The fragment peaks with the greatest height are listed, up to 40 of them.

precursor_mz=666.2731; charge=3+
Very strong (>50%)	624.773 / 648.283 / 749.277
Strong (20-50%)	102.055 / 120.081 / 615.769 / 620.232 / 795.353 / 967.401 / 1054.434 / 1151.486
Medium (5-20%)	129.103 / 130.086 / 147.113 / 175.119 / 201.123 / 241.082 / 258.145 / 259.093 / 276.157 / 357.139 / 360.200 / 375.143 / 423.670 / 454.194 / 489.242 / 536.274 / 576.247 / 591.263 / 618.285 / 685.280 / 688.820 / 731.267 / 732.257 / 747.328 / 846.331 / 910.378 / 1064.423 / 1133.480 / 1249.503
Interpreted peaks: 147.113 y1 +K, 276.157 y2 +E, 591.263 y5 +GEE, 648.283 y6 +G, 795.353 y7 +F, 910.378 y8 +D, 967.401 y9 +G, 1054.434 y10 +S, 1151.486 y11 +P, 576.247 y11^2, 624.773 y12^2 +P, 620.232 b5, 749.277 b6 +E, 375.143 b6^2, 846.331 b7 +P, 423.670 b7^2, 129.103 y1-H2O, 130.086 y1-NH3, 258.145 y2-H2O, 1133.480 y11-H2O, 615.769 y12-H2O^2, 685.280 b6-CH4SO, 731.267 b6-H2O, 732.257 b6-NH3, 241.082 EE-H2O internal, 259.093 EE internal, 357.139 PSGD internal, 454.194 PPSGD internal, 102.055 imm. E, 120.081 imm. F
Interpretation: KNDM[+15.9949]DEPPSGDFGGEEEK - very high, 99%
Molecular formula: C81H121N21O36S; Precursor error: -1.5 ppm; Matched intensity: 86%; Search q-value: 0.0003; Source protein: Chromodomain-helicase-DNA-binding protein 4 (CHD4, A0A8V0ZGB8); Position in protein: 571-588

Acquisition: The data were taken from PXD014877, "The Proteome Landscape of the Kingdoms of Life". Experimental condition: organism: Gallus gallus; fraction: high-pH fraction 7. Enzyme: trypsin. The fragmentation method was HCD, and the measurements were made on Q Exactive.